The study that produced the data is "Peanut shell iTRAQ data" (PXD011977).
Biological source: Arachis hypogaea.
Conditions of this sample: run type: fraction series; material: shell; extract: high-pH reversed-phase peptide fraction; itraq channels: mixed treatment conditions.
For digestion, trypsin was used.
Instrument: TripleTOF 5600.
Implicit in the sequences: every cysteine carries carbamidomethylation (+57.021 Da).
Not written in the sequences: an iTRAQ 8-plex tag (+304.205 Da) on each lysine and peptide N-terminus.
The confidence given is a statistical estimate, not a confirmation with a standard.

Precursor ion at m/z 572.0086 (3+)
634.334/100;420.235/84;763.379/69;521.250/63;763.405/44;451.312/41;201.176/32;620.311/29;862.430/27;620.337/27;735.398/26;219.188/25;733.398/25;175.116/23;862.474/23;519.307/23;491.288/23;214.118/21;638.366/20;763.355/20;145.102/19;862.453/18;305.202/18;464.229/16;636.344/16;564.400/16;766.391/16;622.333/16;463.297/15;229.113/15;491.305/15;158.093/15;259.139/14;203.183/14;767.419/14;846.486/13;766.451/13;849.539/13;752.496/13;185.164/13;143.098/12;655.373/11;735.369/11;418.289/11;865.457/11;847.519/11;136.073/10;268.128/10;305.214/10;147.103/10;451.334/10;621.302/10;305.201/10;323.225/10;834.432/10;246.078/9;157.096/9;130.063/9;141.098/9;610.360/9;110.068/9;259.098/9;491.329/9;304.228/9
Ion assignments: 451.31 = y1 +K, 564.40 = y2 +I, 752.50 = y4 +ST, 849.54 = y5 +P, 491.29 = b1 +W, 638.37 = b2 +F, 463.30 = a1, 610.36 = a2, 305.21 = cleaved tag
First choice: WFQVPSTIK (90%)
Modifications: only the fixed ones
Formula: C68[13C]14H128N18[15N]2O19
Monoisotopic mass: 1713.0075 Da
Error: -2.1 ppm
Share of listed intensity explained: 12%
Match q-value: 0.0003
Neutral mass: 1713.004 Da
Residues the ladder does not order: Q3-V4, S6-T7